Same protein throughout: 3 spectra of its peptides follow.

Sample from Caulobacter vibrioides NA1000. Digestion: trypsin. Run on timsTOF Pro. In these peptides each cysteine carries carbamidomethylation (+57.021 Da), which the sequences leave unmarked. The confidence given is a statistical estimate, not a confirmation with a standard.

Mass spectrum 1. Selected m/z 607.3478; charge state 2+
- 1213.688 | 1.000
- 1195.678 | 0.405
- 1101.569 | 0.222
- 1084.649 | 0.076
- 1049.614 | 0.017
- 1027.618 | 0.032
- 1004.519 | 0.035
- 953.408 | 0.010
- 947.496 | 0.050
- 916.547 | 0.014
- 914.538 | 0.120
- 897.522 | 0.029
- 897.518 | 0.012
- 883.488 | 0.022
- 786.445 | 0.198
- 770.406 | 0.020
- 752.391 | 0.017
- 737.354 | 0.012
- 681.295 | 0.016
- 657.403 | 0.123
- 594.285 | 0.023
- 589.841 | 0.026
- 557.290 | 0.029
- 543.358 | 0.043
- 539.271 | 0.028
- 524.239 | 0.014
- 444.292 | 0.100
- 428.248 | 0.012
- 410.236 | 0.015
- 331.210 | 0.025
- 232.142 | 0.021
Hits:
1. EGLKENVIVGR, confident
Marked peaks: 232.142 y2; 331.210 y3; 410.236 b4-H2O; 428.248 b4; 444.292 y4; 543.358 y5; 557.290 b5; 657.403 y6; 752.391 b7-H2O; 770.406 b7; 786.445 y7; 883.488 b8; 897.518 y8-NH3; 914.538 y8; 1027.618 y9; 1084.649 y10; 1213.688 precursor

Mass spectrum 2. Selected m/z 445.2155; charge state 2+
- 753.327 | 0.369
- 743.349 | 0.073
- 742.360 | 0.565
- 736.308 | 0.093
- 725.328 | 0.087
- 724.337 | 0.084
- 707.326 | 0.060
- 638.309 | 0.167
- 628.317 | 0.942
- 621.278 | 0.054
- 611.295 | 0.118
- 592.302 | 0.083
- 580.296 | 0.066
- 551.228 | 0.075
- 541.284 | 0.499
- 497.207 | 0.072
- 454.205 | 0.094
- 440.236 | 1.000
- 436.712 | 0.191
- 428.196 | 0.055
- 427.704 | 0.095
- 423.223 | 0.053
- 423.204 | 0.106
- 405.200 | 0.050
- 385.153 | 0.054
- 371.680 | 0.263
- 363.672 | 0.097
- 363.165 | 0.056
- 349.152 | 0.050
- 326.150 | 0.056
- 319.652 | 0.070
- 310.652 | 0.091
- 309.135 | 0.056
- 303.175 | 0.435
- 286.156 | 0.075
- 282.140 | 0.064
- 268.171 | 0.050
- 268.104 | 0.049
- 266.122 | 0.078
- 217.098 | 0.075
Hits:
1. FNSTHGAR, confident
Marked peaks: 303.175 y3; 349.152 b3; 371.680 y7²⁺; 440.236 y4; 541.284 y5; 611.295 y6-NH3; 628.317 y6; 725.328 y7-NH3; 742.360 y7

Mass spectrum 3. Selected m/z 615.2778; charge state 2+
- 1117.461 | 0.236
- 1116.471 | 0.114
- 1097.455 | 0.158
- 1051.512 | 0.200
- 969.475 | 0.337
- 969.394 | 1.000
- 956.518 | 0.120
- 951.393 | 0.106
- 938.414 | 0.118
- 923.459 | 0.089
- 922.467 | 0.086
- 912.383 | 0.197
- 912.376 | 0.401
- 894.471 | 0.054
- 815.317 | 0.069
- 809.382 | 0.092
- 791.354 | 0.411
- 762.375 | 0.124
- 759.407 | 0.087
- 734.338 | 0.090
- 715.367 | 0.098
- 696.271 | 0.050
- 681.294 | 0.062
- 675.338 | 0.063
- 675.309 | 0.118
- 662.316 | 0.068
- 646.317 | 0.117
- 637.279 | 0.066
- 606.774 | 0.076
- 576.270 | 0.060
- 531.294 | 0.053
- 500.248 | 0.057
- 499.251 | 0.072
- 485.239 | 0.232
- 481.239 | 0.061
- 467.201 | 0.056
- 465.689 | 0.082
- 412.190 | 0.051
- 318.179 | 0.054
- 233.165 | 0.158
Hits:
1. IFGPTKDYEC, confident
Marked peaks: 233.165 a2; 318.179 b3; 606.774 precursor-NH3²⁺; 696.271 y5-H2O; 734.338 int PTKDYE; 759.407 b7; 815.317 y6; 894.471 a8; 912.376 y7; 922.467 b8; 951.393 y8-H2O; 969.394 y8; 1051.512 b9; 1116.471 y9

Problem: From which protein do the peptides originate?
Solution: DNA-directed RNA polymerase subunit beta' (rpoC, Q9AAU1).

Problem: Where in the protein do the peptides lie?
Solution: IFGPTKDYEC (62-71), FNSTHGAR (769-776), EGLKENVIVGR (1341-1351).

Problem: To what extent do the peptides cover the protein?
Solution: The protein has 1396 residues and they cover 29 of them (2%).